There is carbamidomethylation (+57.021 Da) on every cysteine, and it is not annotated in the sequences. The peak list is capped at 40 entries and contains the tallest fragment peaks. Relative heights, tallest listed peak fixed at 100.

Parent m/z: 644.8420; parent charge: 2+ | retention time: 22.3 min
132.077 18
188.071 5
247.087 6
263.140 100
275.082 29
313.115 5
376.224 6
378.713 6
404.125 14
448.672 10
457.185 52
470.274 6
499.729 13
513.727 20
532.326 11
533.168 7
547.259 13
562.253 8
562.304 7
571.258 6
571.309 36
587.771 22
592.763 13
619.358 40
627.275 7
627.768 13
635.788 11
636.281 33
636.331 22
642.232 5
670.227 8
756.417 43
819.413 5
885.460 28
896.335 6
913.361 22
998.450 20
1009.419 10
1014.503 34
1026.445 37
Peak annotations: y8 (819.41), b4 (470.27), b11++ (562.30), prec-NH3++ (636.33)
First choice: REALPGSGQARF
Probability correct: 0.60
Precursor neutral mass: 1287.669 Da

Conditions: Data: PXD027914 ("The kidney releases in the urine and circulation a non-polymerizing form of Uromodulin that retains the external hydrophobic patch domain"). The sample originates from Homo sapiens. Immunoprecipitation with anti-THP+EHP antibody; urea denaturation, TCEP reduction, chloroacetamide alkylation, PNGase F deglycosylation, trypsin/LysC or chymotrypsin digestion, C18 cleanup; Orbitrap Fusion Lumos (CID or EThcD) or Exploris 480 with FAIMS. The sample: method: Orbitrap Fusion Lumos, chymotrypsin digest, EThcD. Cleavage enzyme: chymotrypsin. Fragmentation technique: HCD.